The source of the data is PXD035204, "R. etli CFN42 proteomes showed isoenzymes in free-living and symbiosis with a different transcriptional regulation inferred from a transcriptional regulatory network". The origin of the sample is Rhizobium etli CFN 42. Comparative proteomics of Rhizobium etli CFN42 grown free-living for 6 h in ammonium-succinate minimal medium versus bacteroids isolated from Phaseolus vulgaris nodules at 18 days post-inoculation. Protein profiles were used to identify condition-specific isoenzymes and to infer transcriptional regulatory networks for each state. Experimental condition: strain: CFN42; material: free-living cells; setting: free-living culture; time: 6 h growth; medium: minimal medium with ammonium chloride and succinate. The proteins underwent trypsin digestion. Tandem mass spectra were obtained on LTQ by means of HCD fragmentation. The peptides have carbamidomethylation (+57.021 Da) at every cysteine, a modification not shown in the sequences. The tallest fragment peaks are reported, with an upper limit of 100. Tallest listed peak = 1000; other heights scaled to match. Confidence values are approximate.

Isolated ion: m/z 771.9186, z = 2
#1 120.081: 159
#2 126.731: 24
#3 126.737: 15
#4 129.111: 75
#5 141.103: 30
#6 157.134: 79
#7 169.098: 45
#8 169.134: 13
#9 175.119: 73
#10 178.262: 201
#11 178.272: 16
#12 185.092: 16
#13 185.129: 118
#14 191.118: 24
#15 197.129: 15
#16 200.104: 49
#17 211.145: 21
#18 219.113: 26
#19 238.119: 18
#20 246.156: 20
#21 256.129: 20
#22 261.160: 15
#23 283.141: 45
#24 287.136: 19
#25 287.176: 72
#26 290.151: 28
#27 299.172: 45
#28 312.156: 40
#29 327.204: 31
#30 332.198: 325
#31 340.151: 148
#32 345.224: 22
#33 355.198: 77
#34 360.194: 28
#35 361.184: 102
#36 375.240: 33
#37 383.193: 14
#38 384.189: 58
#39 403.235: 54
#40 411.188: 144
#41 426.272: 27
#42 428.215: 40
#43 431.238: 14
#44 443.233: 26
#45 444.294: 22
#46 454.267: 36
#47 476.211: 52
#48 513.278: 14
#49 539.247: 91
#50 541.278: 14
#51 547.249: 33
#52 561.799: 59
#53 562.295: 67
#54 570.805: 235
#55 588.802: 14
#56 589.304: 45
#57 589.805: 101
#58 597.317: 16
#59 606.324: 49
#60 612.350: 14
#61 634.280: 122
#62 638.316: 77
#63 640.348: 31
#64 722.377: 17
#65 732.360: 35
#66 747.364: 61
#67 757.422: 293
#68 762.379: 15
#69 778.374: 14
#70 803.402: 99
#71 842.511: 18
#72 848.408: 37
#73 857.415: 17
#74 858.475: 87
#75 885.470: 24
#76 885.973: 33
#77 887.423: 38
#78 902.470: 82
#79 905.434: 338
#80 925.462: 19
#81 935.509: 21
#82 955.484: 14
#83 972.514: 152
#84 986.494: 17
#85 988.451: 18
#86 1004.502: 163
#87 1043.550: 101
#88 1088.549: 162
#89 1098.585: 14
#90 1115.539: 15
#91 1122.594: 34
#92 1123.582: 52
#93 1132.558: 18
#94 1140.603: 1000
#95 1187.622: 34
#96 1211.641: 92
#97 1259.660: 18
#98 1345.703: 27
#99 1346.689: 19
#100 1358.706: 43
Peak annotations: {"y1 +R": 175.119, "y2 +A": 246.156, "y3 +V": 345.224, "y4 +V": 444.294, "y7 +PSE": 757.422, "y8 +T": 858.475, "y9 +N": 972.514, "y10 +A": 1043.550, "y11 +P": 1140.603, "y11²⁺": 570.805, "y12 +A": 1211.641, "y12²⁺": 606.324, "y13 +F": 1358.706, "b2 +AL": 185.129, "b3 +F": 332.198, "b4 +A": 403.235, "y9-NH3": 955.484, "y10-H2O²⁺": 513.278, "y11-H2O": 1122.594, "y11-NH3": 1123.582, "y11-H2O²⁺": 561.799, "y11-NH3²⁺": 562.295, "y12-H2O²⁺": 597.317, "a2": 157.134, "a4": 375.240, "AP-CO internal": 141.103, "AP internal": 169.098, "PS internal": 185.092, "FA-CO internal": 191.118, "FA internal": 219.113, "LF internal": 261.160, "PAN internal": 283.141, "ANT internal": 287.136, "PANT internal": 384.189, "immonium F": 120.081}
Proposed peptides:
* ALFAPANTPSEVVAR (prob. 99%)
Mods: none | Calculated monoisotopic mass: 1541.8202 Da | Matched intensity: 51% | Bonds covered: 11 of 14 | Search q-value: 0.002 | Protein's organism: Rhizobium etli | Stretches of unproven order: A1-L2, P9-E11